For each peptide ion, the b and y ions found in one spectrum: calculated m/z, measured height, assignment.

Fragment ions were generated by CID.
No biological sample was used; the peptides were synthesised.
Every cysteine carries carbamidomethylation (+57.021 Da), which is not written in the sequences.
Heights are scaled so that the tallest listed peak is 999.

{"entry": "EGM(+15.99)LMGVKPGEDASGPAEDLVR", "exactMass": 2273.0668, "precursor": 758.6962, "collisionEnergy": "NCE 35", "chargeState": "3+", "peakList": [[274.187, 19, "y_2"], [316.174, 124, "y_5^2"], [334.107, 46, "b_3"], [387.271, 27, "y_3"], [400.219, 175, "y_7^2"], [447.191, 26, "b_4"], [472.246, 48, "y_9^2"], [480.238, 9, "b_9^2"], [502.298, 82, "y_4"], [507.764, 14, "y_10^2"], [508.749, 7, "b_10^2"], [565.278, 15, "y_11^2"], [573.270, 20, "b_11^2"], [578.231, 103, "b_5"], [630.784, 29, "b_12^2"], [631.341, 85, "y_5"], [635.253, 22, "b_6"], [658.310, 26, "y_13^2"], [666.302, 191, "b_13^2"], [702.378, 58, "y_6"], [706.836, 205, "y_14^2"], [709.818, 66, "b_14^2"], [734.321, 133, "b_7"], [738.329, 136, "b_15^2"], [770.884, 351, "y_15^2"], [786.855, 8, "b_16^2"], [799.431, 362, "y_7"], [822.374, 28, "b_17^2"], [848.929, 999, "y_17^2"], [856.452, 206, "y_8"], [862.416, 42, "b_8"], [914.449, 344, "y_18^2"], [943.484, 197, "y_9"], [944.409, 113, "b_19^2"], [959.469, 18, "b_9"], [970.991, 236, "y_19^2"], [1014.521, 50, "y_10"], [1016.490, 49, "b_10"], [1044.509, 21, "y_20^2"], [1050.485, 17, "b_21^2"], [1073.019, 10, "y_21^2"], [1129.548, 29, "y_11"], [1145.533, 9, "b_11"], [1258.591, 6, "y_12"], [1260.560, 3, "b_12"], [1315.612, 9, "y_13"], [1331.597, 19, "b_13"], [1412.665, 10, "y_14"], [1418.629, 17, "b_14"], [1475.651, 23, "b_15"]]}

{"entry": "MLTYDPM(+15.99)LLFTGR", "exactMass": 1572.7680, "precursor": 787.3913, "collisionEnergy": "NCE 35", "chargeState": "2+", "peakList": [[232.140, 67, "y_2"], [245.132, 32, "b_2"], [333.188, 114, "y_3"], [346.180, 138, "b_3"], [427.234, 9, "y_7^2"], [475.760, 116, "y_8^2"], [480.257, 340, "y_4"], [509.243, 16, "b_4"], [533.273, 42, "y_9^2"], [593.341, 201, "y_5"], [624.270, 385, "b_5"], [665.329, 468, "y_11^2"], [706.425, 159, "y_6"], [721.323, 129, "b_6"], [721.871, 129, "y_12^2"], [868.358, 78, "b_7"], [950.513, 999, "y_8"], [981.442, 109, "b_8"], [1065.540, 539, "y_9"], [1094.526, 138, "b_9"], [1228.603, 319, "y_10"], [1241.594, 82, "b_10"], [1329.651, 257, "y_11"], [1342.642, 135, "b_11"], [1399.664, 59, "b_12"], [1442.735, 31, "y_12"]]}

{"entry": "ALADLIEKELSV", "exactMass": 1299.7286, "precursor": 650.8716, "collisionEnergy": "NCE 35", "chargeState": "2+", "peakList": [[185.128, 1, "b_2"], [205.118, 258, "y_2"], [256.166, 21, "b_3"], [318.202, 43, "y_3"], [371.193, 82, "b_4"], [427.753, 5, "b_8^2"], [447.245, 38, "y_4"], [465.779, 1, "y_8^2"], [484.277, 228, "b_5"], [492.274, 148, "b_9^2"], [523.292, 3, "y_9^2"], [548.816, 302, "b_10^2"], [558.811, 43, "y_10^2"], [575.340, 211, "y_5"], [592.332, 999, "b_11^2"], [597.361, 364, "b_6"], [615.353, 6, "y_11^2"], [704.383, 362, "y_6"], [726.403, 201, "b_7"], [817.467, 282, "y_7"], [854.498, 90, "b_8"], [930.551, 39, "y_8"], [983.541, 290, "b_9"], [1045.578, 45, "y_9"], [1096.625, 922, "b_10"], [1116.615, 52, "y_10"], [1183.657, 74, "b_11"]]}

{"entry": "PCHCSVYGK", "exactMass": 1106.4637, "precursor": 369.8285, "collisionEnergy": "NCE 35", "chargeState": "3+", "peakList": [[147.113, 149, "y_1"], [184.102, 172, "y_3^2"], [198.078, 209, "b_3^2"], [204.134, 166, "y_2"], [233.637, 57, "y_4^2"], [258.091, 63, "b_2"], [278.094, 157, "b_4^2"], [321.610, 268, "b_5^2"], [357.168, 999, "y_6^2"], [395.150, 198, "b_3"], [425.697, 108, "y_7^2"], [452.676, 91, "b_7^2"], [466.266, 262, "y_4"], [481.186, 203, "b_8^2"], [505.713, 444, "y_8^2"], [553.298, 201, "y_5"], [555.180, 52, "b_4"], [642.212, 27, "b_5"], [713.329, 131, "y_6"], [741.281, 65, "b_6"]]}

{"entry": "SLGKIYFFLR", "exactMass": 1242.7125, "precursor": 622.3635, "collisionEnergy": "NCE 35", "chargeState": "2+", "peakList": [[175.119, 5, "y_1"], [201.123, 24, "b_2"], [258.145, 11, "b_3"], [288.203, 23, "y_2"], [373.205, 2, "y_5^2"], [386.240, 111, "b_4"], [405.231, 5, "b_7^2"], [429.747, 1, "y_6^2"], [435.271, 77, "y_3"], [478.766, 4, "b_8^2"], [493.795, 101, "y_7^2"], [499.324, 347, "b_5"], [522.305, 476, "y_8^2"], [535.308, 4, "b_9^2"], [578.847, 57, "y_9^2"], [582.340, 212, "y_4"], [662.387, 74, "b_6"], [745.403, 999, "y_5"], [809.456, 35, "b_7"], [858.487, 786, "y_6"], [956.524, 26, "b_8"], [986.582, 30, "y_7"], [1043.604, 153, "y_8"], [1069.608, 38, "b_9"]]}

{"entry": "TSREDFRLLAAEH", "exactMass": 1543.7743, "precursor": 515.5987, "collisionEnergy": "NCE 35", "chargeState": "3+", "peakList": [[156.077, 38, "y_1"], [173.098, 1, "b_3^2"], [189.087, 1, "b_2"], [214.100, 1, "y_4^2"], [270.642, 1, "y_5^2"], [285.119, 5, "y_2"], [295.132, 1, "b_5^2"], [327.184, 1, "y_6^2"], [345.188, 5, "b_3"], [356.156, 6, "y_3"], [405.235, 3, "y_7^2"], [427.194, 12, "y_4"], [446.717, 14, "b_7^2"], [474.231, 10, "b_4"], [478.769, 999, "y_8^2"], [536.283, 4, "y_9^2"], [540.278, 4, "y_5"], [559.801, 6, "b_9^2"], [589.258, 682, "b_5"], [595.320, 11, "b_10^2"], [630.838, 51, "b_11^2"], [653.362, 13, "y_6"], [695.360, 295, "b_12^2"], [736.326, 1, "b_6"]]}

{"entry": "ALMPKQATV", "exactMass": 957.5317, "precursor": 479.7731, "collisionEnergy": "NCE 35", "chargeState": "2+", "peakList": [[185.128, 162, "b_2"], [219.134, 47, "y_2"], [271.162, 329, "b_5^2"], [290.171, 4, "y_3"], [316.169, 232, "b_3"], [322.192, 36, "y_6^2"], [335.191, 1, "b_6^2"], [370.710, 2, "b_7^2"], [387.713, 760, "y_7^2"], [413.222, 12, "b_4"], [418.230, 7, "y_4"], [421.234, 221, "b_8^2"], [444.255, 17, "y_8^2"], [541.317, 4, "b_5"], [546.325, 9, "y_5"], [643.377, 999, "y_6"], [669.375, 10, "b_6"], [740.412, 68, "b_7"], [774.418, 231, "y_7"], [841.460, 113, "b_8"], [887.502, 1, "y_8"]]}

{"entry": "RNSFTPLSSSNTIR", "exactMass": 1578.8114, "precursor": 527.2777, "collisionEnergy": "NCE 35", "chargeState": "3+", "peakList": [[175.119, 71, "y_1"], [252.150, 8, "y_4^2"], [253.130, 11, "b_4^2"], [271.151, 3, "b_2"], [288.203, 84, "y_2"], [295.666, 27, "y_5^2"], [303.653, 154, "b_5^2"], [339.182, 137, "y_6^2"], [352.180, 362, "b_6^2"], [358.183, 15, "b_3"], [382.698, 315, "y_7^2"], [389.251, 131, "y_3"], [408.722, 957, "b_7^2"], [439.241, 20, "y_8^2"], [452.238, 889, "b_8^2"], [487.767, 999, "y_9^2"], [495.754, 356, "b_9^2"], [503.294, 368, "y_4"], [505.252, 177, "b_4"], [538.291, 56, "y_10^2"], [539.270, 157, "b_10^2"], [590.326, 519, "y_5"], [596.291, 136, "b_11^2"], [606.299, 734, "b_5"], [611.825, 12, "y_11^2"], [646.815, 231, "b_12^2"], [655.341, 3, "y_12^2"], [677.358, 502, "y_6"], [703.352, 284, "b_6"], [703.357, 284, "b_13^2"], [712.362, 20, "y_13^2"], [764.390, 536, "y_7"], [816.436, 262, "b_7"], [877.474, 43, "y_8"], [903.468, 68, "b_8"], [974.527, 62, "y_9"], [990.500, 18, "b_9"], [1077.532, 2, "b_10"]]}